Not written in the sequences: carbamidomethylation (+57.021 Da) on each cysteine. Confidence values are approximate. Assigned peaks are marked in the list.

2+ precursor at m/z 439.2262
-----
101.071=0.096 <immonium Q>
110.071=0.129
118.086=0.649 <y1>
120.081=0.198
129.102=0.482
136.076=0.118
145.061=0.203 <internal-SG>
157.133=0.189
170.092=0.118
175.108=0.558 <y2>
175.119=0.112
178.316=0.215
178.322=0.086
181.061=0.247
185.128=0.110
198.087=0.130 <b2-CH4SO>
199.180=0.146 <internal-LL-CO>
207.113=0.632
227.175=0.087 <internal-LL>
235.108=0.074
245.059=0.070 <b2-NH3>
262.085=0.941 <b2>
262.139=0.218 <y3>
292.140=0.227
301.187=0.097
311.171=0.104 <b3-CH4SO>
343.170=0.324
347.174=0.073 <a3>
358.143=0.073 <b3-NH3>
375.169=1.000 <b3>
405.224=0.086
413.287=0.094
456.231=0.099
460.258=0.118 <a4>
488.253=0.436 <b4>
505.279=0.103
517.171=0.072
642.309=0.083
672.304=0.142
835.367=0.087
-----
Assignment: NM[+15.9949]LLQSGV - 0.99
Bonds covered: 6 of 7
Order not shown by the fragments: N1-M2

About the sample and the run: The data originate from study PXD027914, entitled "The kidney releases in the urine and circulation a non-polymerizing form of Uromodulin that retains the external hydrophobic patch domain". Recorded for this sample: organism: Homo sapiens; method: Orbitrap Fusion Lumos, trypsin digest, EThcD. Protein cleavage by trypsin. Fragmentation technique: HCD.